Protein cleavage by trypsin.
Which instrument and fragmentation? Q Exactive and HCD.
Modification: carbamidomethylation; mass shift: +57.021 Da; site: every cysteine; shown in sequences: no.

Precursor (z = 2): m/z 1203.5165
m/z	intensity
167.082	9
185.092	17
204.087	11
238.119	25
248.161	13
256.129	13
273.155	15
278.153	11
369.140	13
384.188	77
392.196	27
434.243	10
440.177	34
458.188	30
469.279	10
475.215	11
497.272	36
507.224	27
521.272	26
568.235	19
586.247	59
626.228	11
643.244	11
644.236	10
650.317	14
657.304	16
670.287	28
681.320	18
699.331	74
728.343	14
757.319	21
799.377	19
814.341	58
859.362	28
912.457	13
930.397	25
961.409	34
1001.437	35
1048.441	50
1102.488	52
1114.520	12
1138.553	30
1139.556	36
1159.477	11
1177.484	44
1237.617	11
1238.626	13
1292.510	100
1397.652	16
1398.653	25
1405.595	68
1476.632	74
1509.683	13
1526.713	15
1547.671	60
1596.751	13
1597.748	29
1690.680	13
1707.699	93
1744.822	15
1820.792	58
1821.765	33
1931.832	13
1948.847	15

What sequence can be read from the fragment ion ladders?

The neutral mass of the precursor (m/z 1203.5165, 2+) is 2405.018 Da.

Starting from water plus a proton (19.018), the y series reads from the C-terminus:
y2 278.153: +259.135 = a mass that would fit K + M
y3 392.196: +114.043 = N
y4 507.224: +115.028 = D
y5 670.287: +163.063 = Y
y6 757.319: +87.032 = S
y7 814.341: +57.022 = G
y8 961.409: +147.068 = F
y9 1048.441: +87.032 = S
y10 1177.484: +129.043 = E
y11 1292.510: +115.026 = D
y12 1405.595: +113.085 = L/I
y13 1476.632: +71.037 = A
y14 1547.671: +71.039 = A
y15 1707.699: +160.028 = C(+57.02)
y16 1820.792: +113.093 = L/I
y17 1948.847: +128.055 = Q
From: last y ion; to: whole peptide (MH+); difference: 457.18 = residues not identified by this step

Beginning at a proton (1.007), read the b ions from the N-terminus:
b(n) 458.188: +457.181 = residues not identified by this step
b(n) 586.247: +128.059 = Q
b(n) 699.331: +113.084 = L/I
b(n) 859.362: +160.031 = C(+57.02)
b(n) 930.397: +71.035 = A
b(n) 1001.437: +71.040 = A
b(n) 1114.520: +113.083 = L/I

Result: <gap 457.181>QLCAALDESFGSYDN<gap 259.135>, incomplete where a mass is shown. L stands for leucine or isoleucine, which have the same mass.

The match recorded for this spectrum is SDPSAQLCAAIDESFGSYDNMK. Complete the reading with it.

457.181 Da is SDPSA, whose residues add up to 457.181.
259.135 Da is MK, whose residues add up to 259.135.
Total: 2405.015 Da calculated, 2405.018 Da from the precursor.

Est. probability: 0.99
Annotation:
278.153: y2
392.196: y3
507.224: y4
670.287: y5
757.319: y6
814.341: y7
961.409: y8
1048.441: y9
1177.484: y10
1292.510: y11
1405.595: y12
1476.632: y13
1547.671: y14
1707.699: y15
1820.792: y16
1948.847: y17
1102.488: y20^2+
458.188: b5
586.247: b6
699.331: b7
859.362: b8
930.397: b9
1001.437: b10
1114.520: b11
1159.477: y10-H2O
1690.680: y15-NH3
1931.832: y17-NH3
369.140: b4-H2O
440.177: b5-H2O
568.235: b6-H2O
681.320: b7-H2O
167.082: int. PS-H2O
185.092: int. PS
238.119: int. PSA-H2O
256.129: int. PSA
384.188: int. PSAQ
497.272: int. PSAQL
657.304: int. PSAQLC